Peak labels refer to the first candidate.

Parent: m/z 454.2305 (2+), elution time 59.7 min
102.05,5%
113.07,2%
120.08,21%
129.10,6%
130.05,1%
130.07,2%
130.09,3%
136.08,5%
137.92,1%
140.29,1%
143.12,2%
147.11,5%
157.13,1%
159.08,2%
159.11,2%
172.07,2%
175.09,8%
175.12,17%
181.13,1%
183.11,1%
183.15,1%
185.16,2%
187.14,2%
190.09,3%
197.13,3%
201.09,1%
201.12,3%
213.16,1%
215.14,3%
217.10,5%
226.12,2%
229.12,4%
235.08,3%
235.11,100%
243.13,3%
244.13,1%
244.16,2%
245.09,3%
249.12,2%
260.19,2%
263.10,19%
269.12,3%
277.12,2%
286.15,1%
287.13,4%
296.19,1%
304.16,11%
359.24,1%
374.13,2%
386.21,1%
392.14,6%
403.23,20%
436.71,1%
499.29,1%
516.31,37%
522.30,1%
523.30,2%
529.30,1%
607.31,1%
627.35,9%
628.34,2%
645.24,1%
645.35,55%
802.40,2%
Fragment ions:
y1 175.12
y2 304.16
y3 403.23
y4 516.31
y5 645.35
b2 263.10
b3 392.14
y2-H2O 286.15
y2-NH3 287.13
y3-NH3 386.21
y4-NH3 499.29
y5-H2O 627.35
b2-H2O 245.09
b3-H2O 374.13
a2 235.11
LV-CO internal 185.16
VE-CO internal 201.12
LV internal 213.16
EL-CO internal 215.14
VE internal 229.12
EL internal 243.13
FE-CO internal 249.12
FE internal 277.12
imm. E 102.05
imm. F 120.08
Candidate peptides: {"DFELVER": "very high, 99%"}
PTMs: none; Molecular formula: C40H62N10O14; Theoretical neutral mass: 906.4447 Da; Precursor mass error: +1.9 ppm; Share of listed intensity explained: 79%; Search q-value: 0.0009; Protein: V-type proton ATPase subunit E (AXG93_2742s1030, A0A176VF51); Position in protein: 138-144; Protein's organism: Marchantia polymorpha; Neutral mass: 906.446 Da

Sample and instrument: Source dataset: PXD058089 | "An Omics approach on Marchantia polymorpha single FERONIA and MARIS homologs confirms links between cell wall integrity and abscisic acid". Organism(s): Marchantia polymorpha. Sample details: run type: fraction series; material: thallus with rhizoids; pooled conditions: Tak-1, Tak-2, Mpfer-1, Mpmri-1; extract: strong cation exchange fractionation; fraction: SCX fraction 5. The peptides come from proteins digested with trypsin. Measured on Q Exactive Plus (HCD).